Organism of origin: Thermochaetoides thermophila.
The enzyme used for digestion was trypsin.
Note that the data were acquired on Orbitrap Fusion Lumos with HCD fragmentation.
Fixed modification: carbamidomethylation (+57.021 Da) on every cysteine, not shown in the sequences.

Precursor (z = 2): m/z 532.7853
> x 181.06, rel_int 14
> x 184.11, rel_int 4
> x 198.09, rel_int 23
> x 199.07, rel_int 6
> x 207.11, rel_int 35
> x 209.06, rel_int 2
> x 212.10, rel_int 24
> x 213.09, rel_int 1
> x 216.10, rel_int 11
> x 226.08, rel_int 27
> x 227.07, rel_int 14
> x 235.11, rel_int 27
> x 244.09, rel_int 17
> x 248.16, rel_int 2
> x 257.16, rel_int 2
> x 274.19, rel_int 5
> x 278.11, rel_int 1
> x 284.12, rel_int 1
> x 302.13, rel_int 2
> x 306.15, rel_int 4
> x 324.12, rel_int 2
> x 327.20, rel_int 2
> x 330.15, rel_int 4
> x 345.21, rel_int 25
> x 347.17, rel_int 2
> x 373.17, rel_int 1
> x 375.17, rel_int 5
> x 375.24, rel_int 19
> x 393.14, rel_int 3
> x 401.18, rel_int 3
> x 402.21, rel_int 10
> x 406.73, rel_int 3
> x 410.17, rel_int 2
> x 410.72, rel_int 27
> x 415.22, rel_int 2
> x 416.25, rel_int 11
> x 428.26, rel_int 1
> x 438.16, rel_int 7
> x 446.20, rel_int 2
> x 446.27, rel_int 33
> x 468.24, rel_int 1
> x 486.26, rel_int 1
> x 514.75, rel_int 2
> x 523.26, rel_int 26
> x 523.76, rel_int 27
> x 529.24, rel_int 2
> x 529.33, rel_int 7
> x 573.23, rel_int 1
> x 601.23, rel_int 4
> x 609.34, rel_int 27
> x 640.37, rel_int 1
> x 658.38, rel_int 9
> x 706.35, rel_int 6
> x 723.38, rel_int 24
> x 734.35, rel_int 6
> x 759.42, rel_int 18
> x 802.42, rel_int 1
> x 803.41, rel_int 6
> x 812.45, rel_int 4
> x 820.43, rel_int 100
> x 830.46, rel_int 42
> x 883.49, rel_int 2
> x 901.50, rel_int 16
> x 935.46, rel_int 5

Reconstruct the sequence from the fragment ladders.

The precursor at m/z 532.7853, charge 2+, has a neutral mass of 1063.556 Da.

Here is the y series, read from the C-terminus and starting from water plus a proton (19.018):
y2 248.16: +229.14 = a gap that fits K + T (order open)
y3 345.21: +97.05 = P
y4 416.25: +71.04 = A
y5 529.33: +113.08 = L/I
y6 658.38: +129.05 = E
y7 759.42: +101.04 = T
y8 830.46: +71.04 = A
y9 901.50: +71.04 = A
From the end of the y ladder to the whole peptide (MH+): 163.06 = Y

b ladder, starting at 1.007 for a proton, read from the N-terminus:
b2 235.11: +234.10 = a gap that fits A + Y, or F + S, or H + P (order open)
b3 306.15: +71.04 = A

These singly charged ions give only part of the sequence: YAATELAP<gap 229.14>. Mass does not tell L from I, so L stands for either.

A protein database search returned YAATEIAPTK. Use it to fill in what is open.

229.14 Da is TK, whose residues add up to 229.143.
Whole peptide: calculated 1063.555 Da, measured 1063.556.

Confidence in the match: 99%
Fragment assignments:
mz,ion
830.46,y8
207.11,a2
235.11,b2
345.21,y3
759.42,y7
901.50,y9
416.25,y4
658.38,y6
529.33,y5
306.15,b3
812.45,y8-H2O
406.73,y8-H2O²⁺
327.20,y3-H2O
883.49,y9-H2O
415.22,int ATEI
248.16,y2
302.13,int ATE
373.17,int AATE
284.12,int ATE-H2O
640.37,y6-H2O